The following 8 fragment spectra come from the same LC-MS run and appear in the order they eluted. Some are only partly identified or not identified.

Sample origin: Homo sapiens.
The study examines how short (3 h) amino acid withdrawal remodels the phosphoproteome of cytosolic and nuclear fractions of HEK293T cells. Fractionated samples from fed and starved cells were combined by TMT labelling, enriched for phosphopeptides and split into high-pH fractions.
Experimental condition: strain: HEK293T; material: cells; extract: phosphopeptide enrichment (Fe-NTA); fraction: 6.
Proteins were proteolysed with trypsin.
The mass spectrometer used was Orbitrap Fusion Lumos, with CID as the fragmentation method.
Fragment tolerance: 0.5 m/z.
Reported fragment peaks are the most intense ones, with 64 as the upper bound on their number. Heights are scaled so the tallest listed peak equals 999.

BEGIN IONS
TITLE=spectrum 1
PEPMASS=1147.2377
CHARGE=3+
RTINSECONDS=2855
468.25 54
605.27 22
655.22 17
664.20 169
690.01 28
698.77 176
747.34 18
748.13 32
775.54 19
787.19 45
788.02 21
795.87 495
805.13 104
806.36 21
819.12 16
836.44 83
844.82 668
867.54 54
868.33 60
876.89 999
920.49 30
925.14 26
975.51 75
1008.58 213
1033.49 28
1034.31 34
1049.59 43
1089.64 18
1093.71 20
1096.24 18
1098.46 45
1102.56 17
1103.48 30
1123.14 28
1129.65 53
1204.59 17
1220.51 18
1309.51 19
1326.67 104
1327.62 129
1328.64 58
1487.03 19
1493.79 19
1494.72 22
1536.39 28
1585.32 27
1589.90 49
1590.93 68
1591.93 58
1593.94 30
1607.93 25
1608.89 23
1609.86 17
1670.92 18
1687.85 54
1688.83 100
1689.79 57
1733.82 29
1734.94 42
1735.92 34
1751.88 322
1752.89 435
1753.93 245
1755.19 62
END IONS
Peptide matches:
#1 [+229.1629]-AFK[+229.1629]PEETSSNSDPPS[+79.9663]PPVLN[+0.9840]NSHPVPR [50%]
#2 [+229.1629]-AFK[+229.1629]PEETSSNSDPPS[+79.9663]PPVLNNSHPVPR as its M+1 isotope [30%]
#3 [+229.1629]-AFK[+229.1629]PEETSSNSDPPS[+79.9663]PPVLNN[+0.9840]SHPVPR [5%]
Fragment annotation (best match): 468.25 y4, 605.27 y5, 664.20 y12²⁺, 698.77 y13-H3PO4²⁺, 748.13 y13²⁺, 844.82 y15²⁺, 876.89 b12²⁺, 925.14 b13²⁺, 1327.62 y12, 1328.64 y12+i, 1493.79 y14-H3PO4, 1494.72 y13, 1590.93 y15-H3PO4, 1688.83 y15, 1689.79 y15+i, 1733.82 b12-H2O, 1734.94 b12-NH3, 1735.92 b12-NH3+i, 1751.88 b12, 1752.89 b12+i

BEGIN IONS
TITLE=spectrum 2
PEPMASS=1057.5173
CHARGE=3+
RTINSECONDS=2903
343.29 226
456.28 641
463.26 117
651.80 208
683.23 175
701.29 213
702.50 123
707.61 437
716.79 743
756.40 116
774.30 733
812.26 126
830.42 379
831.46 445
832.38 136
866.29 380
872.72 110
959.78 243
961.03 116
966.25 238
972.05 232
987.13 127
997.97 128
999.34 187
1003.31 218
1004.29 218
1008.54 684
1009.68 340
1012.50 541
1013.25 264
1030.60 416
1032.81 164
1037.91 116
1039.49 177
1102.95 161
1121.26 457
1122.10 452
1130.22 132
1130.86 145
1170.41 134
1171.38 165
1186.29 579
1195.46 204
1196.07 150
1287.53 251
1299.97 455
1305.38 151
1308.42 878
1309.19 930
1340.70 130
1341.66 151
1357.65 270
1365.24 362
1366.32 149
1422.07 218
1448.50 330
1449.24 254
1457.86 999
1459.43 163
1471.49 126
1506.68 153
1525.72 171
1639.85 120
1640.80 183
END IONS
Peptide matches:
#1 [+229.1629]-LLPEGEETLES[+79.9663]DDEK[+229.1629]DEHTSK[+229.1629] as its M+2 isotope [95%]
Fragment annotation: 343.29 b1, 456.28 b2, 463.26 y2, 651.80 y7²⁺, 701.29 y4, 812.26 b12²⁺ or y5-H2O, 830.42 y5, 831.46 y10²⁺, 987.13 y13-H3PO4²⁺, 1121.26 b16-H3PO4²⁺, 1170.41 b16²⁺, 1308.42 y18²⁺ or y19-H3PO4²⁺, 1340.70 b10, 1639.85 b13-H3PO4

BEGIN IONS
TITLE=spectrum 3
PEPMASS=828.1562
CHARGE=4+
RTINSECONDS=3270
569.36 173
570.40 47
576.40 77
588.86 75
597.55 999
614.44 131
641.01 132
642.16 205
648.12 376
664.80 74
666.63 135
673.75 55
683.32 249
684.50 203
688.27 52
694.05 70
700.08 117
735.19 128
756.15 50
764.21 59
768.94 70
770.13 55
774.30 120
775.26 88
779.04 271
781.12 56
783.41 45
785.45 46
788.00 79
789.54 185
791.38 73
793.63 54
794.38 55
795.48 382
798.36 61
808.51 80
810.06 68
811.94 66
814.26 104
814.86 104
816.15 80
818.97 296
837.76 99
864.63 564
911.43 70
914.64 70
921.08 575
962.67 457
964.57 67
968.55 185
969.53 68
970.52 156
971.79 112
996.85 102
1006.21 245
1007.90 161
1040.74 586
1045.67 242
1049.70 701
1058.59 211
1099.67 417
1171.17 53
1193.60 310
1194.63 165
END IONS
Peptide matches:
#1 [+229.1629]-QPPGTQQSHSS[+79.9663]PGEITSSPQGLDNPALLR as its M+1 isotope [50%]
#2 [+229.1629]-QPPGT[+79.9663]QQSHSSPGEITSSPQGLDNPALLR as its M+1 isotope [15%]
#3 [+229.1629]-QPPGTQQS[+79.9663]HSSPGEITSSPQGLDNPALLR as its M+1 isotope [10%]
#4 [+229.1629]-QPPGTQQSHS[+79.9663]SPGEITSSPQGLDNPALLR as its M+1 isotope [10%]
Fragment annotation (best match): 569.36 y5, 570.40 y5+i, 597.55 y11²⁺, 641.01 y12²⁺, 673.75 b11-H3PO4²⁺, 683.32 y6, 735.19 y14²⁺, 791.38 y15²⁺, 798.36 y7, 864.63 b14²⁺, 911.43 y8, 921.08 b15²⁺, 962.67 b16-H2O²⁺, 968.55 y9, 969.53 y9+i, 971.79 b16²⁺, 1049.70 b18-H2O²⁺, 1058.59 b18²⁺, 1171.17 b20²⁺, 1193.60 y11, 1194.63 y11+i

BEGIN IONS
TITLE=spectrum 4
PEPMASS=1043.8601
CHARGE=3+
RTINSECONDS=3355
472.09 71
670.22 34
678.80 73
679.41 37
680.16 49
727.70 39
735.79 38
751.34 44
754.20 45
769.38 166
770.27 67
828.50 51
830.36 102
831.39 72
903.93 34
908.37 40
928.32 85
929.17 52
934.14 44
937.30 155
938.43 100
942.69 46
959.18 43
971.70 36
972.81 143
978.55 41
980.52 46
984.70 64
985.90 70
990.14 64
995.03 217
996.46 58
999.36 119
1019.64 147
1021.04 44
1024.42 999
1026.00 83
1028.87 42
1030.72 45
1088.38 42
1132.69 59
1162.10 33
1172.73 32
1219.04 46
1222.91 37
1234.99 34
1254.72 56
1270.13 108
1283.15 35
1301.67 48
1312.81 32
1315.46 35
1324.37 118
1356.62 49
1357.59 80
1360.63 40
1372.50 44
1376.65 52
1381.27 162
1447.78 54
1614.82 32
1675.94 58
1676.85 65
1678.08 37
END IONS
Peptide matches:
#1 [+229.1629]-QNPSLPAPQTLAGGNPETAQPHAGT[+79.9663]LPR [90%]
#2 [+229.1629]-QNPSLPAPQTLAGGNPET[+79.9663]AQPHAGTLPR [5%]
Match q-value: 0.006
Fragment annotation (best match): 472.09 b2, 678.80 y13-H3PO4²⁺, 735.79 y14-H3PO4²⁺, 751.34 b5-H2O, 769.38 b5, 770.27 b5+i, 828.50 y17-H3PO4²⁺, 830.36 y8-H3PO4, 928.32 y8, 929.17 y8+i, 934.14 y18²⁺, 937.30 b7, 938.43 b7+i, 999.36 y20-H3PO4²⁺, 1324.37 b25-H3PO4²⁺, 1356.62 y13-H3PO4, 1357.59 y12, 1376.65 b11, 1447.78 b12, 1675.94 b15, 1676.85 b15+i

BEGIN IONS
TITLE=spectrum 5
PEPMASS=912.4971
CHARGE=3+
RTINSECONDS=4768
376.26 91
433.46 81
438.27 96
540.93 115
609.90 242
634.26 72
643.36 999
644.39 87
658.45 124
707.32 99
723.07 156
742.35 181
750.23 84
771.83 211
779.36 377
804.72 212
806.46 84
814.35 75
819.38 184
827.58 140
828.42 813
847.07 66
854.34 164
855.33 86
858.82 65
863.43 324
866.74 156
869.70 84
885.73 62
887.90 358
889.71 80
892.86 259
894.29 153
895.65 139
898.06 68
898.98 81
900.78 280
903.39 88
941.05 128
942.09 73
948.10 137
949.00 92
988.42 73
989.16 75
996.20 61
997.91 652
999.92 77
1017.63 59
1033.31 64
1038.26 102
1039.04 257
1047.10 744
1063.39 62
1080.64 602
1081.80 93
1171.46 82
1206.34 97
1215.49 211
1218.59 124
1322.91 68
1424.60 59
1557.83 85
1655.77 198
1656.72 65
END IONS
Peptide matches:
#1 [+229.1629]-K[+229.1629]ATNES[+79.9663]EDEIPQLVPIGK[+229.1629] [80%]
#2 [+229.1629]-K[+229.1629]AT[+79.9663]NESEDEIPQLVPIGK[+229.1629] [20%]
Fragment annotation (best match): 376.26 y1, 433.46 y2, 540.93 y8²⁺, 643.36 y4, 644.39 y4+i, 658.45 b2 or b8-H3PO4²⁺, 707.32 b8²⁺, 723.07 b9-H3PO4²⁺, 742.35 y5 or b3-NH3, 771.83 b9²⁺, 779.36 b10-H3PO4²⁺, 819.38 b10-H2O²⁺, 828.42 b10²⁺, 941.05 b12²⁺, 988.42 b13-H2O²⁺, 997.91 b13²⁺ or b14-H3PO4²⁺, 1038.26 b14-H2O²⁺, 1047.10 b14²⁺, 1080.64 y8, 1081.80 y8+i, 1171.46 b17-H2O²⁺, 1322.91 y10, 1557.83 b10-H3PO4, 1655.77 b10, 1656.72 b10+i

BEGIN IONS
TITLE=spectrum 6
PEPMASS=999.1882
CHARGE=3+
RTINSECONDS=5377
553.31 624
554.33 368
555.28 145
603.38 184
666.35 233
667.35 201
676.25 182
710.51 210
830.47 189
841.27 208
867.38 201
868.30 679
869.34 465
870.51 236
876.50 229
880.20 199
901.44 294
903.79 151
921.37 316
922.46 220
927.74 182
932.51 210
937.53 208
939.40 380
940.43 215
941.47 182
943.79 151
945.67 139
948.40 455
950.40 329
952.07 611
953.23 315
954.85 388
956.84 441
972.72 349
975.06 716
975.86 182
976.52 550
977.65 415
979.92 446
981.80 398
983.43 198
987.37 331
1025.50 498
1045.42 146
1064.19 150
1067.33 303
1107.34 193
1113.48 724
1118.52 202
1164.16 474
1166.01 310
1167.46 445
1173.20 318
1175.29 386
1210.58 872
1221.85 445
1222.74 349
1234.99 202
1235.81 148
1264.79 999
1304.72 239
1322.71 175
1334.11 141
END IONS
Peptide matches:
#1 [+229.1629]-DTPTSHVPSGPLSSSATS[+79.9663]PVLLPALPR as its M+2 isotope [30%]
#2 [+229.1629]-DTPTSHVPSGPLSSS[+79.9663]ATSPVLLPALPR as its M+2 isotope [10%]
#3 [+229.1629]-DTPTSHVPSGPLSS[+79.9663]SATSPVLLPALPR as its M+2 isotope [10%]
#4 [+229.1629]-DTPTSHVPSGPLS[+79.9663]SSATSPVLLPALPR as its M+2 isotope [5%]
Fragment annotation (best match): 553.31 y5, 666.35 y6, 868.30 b6, 869.34 b6+i

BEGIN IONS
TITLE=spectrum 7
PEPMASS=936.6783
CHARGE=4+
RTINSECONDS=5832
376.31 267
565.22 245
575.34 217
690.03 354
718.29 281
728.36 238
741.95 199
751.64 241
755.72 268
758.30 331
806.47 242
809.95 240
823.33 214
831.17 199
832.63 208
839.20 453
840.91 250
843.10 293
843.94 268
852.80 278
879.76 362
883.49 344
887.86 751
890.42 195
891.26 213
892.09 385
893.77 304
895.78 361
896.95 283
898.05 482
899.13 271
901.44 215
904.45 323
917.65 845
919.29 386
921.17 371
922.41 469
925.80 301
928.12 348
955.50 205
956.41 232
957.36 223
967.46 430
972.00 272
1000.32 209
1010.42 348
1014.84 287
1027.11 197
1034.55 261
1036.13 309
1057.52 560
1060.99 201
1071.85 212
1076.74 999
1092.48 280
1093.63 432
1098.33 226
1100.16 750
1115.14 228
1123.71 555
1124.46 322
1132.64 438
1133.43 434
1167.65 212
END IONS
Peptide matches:
#1 [+229.1629]-SAAEMYGSVTEHPSPSPLLSSS[+79.9663]FDLDYDFQR as its M+1 isotope [10%]
#2 [+229.1629]-SAAEMYGSVTEHPSPS[+79.9663]PLLSSSFDLDYDFQR as its M+1 isotope [10%]
#3 [+229.1629]-SAAEMYGS[+79.9663]VTEHPSPSPLLSSSFDLDYDFQR as its M+1 isotope [10%]
#4 [+229.1629]-SAAEMY[+79.9663]GSVTEHPSPSPLLSSSFDLDYDFQR as its M+1 isotope [5%]
Fragment annotation (best match): 565.22 y4, 728.36 y5, 839.20 b14²⁺, 887.86 b15²⁺, 956.41 y7, 1027.11 b18-H2O²⁺, 1036.13 b18²⁺, 1092.48 b19²⁺

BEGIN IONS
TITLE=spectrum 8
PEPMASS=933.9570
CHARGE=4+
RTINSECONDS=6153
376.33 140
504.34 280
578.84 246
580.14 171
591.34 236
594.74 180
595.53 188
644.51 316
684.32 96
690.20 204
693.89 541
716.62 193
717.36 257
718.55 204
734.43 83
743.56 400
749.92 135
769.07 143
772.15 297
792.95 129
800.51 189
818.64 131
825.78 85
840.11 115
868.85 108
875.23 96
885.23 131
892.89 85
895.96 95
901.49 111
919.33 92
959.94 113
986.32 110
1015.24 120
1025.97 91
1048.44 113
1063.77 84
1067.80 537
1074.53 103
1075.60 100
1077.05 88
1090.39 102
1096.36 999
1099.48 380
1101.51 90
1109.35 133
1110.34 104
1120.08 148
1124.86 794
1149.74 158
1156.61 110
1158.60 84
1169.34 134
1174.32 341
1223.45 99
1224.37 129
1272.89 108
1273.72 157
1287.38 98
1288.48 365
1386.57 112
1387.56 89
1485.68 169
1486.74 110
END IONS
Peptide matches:
#1 [+229.1629]-SLS[+79.9663]EMEIGMVVGGPEASAAATGGYGPVSGAVSGAK[+229.1629] [55%]
#2 [+229.1629]-S[+79.9663]LSEMEIGMVVGGPEASAAATGGYGPVSGAVSGAK[+229.1629] [45%]
Fragment annotation (best match): 376.33 y1, 504.34 y3, 591.34 y4, 644.51 b9²⁺, 693.89 b10²⁺, 743.56 b11²⁺, 769.07 y15²⁺, 800.51 y7-H2O or b13²⁺, 840.11 y17²⁺, 986.32 b6, 1063.77 b19²⁺, 1067.80 y22²⁺, 1096.36 y23²⁺, 1099.48 b7, 1101.51 y10, 1124.86 y24²⁺, 1149.74 b21²⁺, 1156.61 b8, 1158.60 y11, 1174.32 y25²⁺, 1386.57 b10, 1387.56 b10+i, 1485.68 b11